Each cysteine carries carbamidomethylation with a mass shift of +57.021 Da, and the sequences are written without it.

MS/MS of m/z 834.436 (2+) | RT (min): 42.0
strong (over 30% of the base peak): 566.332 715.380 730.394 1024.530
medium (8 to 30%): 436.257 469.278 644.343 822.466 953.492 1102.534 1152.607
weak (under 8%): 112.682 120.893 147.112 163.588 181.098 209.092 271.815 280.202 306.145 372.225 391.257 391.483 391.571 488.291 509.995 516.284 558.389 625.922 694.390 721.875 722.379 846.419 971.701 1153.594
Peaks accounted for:
- 147.112: y1
- 181.098: a2
- 209.092: b2
- 306.145: b3
- 372.225: y3
- 436.257: int PPLQ
- 469.278: y4
- 488.291: a5
- 516.284: b5
- 566.332: y5
- 644.343: b6
- 694.390: y6
- 715.380: b7
- 721.875: y13-NH3^2
- 722.379: y13-NH3^2 M+1
- 730.394: y13^2
- 846.419: b8
- 953.492: y8
- 1024.530: y9
- 1102.534: b10
Peptide: [-17.0265]-QPPPLQAMQQPPPQK
Match probability: 0.99
Alternatives: -
Formula: C75H118N20O21S
Bonds covered: 11 of 14
Species: Homo sapiens
Measured neutral mass: 1666.857 Da
Residues whose order the peaks leave open: Q1-P2, P4-L5, P13-Q14

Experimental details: Organism: Homo sapiens. Precursor fragmentation: HCD.